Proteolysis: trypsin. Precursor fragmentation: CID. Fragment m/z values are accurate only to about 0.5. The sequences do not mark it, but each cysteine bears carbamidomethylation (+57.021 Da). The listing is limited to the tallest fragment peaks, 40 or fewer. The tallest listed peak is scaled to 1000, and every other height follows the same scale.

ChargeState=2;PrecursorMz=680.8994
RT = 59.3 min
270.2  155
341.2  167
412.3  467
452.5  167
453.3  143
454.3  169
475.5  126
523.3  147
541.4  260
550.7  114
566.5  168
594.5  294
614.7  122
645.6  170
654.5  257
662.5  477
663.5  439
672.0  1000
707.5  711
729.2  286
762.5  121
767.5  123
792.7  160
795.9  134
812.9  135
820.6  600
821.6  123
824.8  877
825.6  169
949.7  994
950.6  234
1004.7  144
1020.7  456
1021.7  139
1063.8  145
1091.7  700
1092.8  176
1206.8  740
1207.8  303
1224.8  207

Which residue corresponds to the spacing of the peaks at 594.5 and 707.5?
Observed difference: 113.0. Matching residue: leucine or isoleucine (L/I). Residue mass: 113.1.

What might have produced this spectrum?
R[+10.0083]LNSIIIEAADK[+8.0142]
Confidence: high, 99%

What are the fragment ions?
270.2 is y2, 341.2 is y3, 412.3 is y4, 541.4 is y5, 654.5 is y6, 767.5 is y7, 594.5 is b5, 707.5 is b6, 820.6 is b7, 949.7 is b8, 1020.7 is b9, 1091.7 is b10, 1206.8 is b11, 523.3 is y5-18, 566.5 is a5, 792.7 is a7, 475.5 is b8^2 or y9-18^2, 672.0 is p-18^2, 821.6 is b7 13C, 1021.7 is b9 13C, 1092.8 is b10 13C, 1207.8 is b11 13C

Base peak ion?
m/z 672.0 is assigned as p-18^2, that is, the whole peptide after loss of water.

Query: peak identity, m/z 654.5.
For m/z 654.5, the assignment is y6: the last 6 residues (IEAADK), charge 1+.

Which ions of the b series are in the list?
b5, b6, b7, b8, b9, b10 and b11.